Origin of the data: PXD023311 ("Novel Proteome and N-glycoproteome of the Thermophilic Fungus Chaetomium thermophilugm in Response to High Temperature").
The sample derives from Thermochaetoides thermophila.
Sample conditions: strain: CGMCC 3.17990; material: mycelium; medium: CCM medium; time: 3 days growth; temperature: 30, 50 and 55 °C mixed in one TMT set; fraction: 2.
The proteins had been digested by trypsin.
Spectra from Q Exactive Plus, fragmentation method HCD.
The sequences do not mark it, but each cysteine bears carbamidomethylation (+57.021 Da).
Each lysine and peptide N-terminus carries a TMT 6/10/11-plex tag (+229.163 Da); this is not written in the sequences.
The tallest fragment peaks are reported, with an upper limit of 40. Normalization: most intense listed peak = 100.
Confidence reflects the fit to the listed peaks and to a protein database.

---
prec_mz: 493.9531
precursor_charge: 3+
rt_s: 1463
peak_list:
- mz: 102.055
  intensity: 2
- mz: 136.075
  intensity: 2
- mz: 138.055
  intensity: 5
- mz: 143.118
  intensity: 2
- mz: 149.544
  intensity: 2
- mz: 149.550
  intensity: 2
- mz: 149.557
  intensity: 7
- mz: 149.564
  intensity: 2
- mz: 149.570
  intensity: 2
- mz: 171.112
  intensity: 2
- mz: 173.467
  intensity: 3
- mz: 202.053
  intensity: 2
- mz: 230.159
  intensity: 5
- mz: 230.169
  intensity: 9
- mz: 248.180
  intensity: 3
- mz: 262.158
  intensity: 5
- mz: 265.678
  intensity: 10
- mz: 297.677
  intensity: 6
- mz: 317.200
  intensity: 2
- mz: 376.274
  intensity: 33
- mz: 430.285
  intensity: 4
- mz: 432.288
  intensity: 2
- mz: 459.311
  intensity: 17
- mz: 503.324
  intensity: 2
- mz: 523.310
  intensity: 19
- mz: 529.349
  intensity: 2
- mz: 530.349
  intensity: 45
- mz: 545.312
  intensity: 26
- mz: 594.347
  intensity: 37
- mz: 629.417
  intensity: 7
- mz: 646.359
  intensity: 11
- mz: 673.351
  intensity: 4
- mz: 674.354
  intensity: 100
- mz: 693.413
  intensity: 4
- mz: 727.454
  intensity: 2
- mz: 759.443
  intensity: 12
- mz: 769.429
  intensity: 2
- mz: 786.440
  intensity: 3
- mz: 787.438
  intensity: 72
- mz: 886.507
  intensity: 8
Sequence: SLDELVAM[Oxidation]K - 0.99
Calculated mass: 1478.8420 Da; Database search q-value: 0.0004; Species: Chaetomium thermophilum; Order taken from the database: none
Peak labels: 102.055 [E immonium]; 143.118 [int(VA-CO)]; 171.112 [int(VA)]; 230.159 [y2-CH4SO²⁺]; 230.169 [intact tag]; 262.158 [y2²⁺]; 265.678 [y3-CH4SO²⁺]; 297.677 [y3²⁺]; 317.200 [b1]; 376.274 [y1]; 430.285 [b2]; 459.311 [y2-CH4SO]; 523.310 [y2]; 530.349 [y3-CH4SO]; 545.312 [b3]; 594.347 [y3]; 629.417 [y4-CH4SO]; 646.359 [a4]; 674.354 [b4]; 693.413 [y4]; 759.443 [a5]; 769.429 [b5-H2O]; 787.438 [b5]; 886.507 [b6]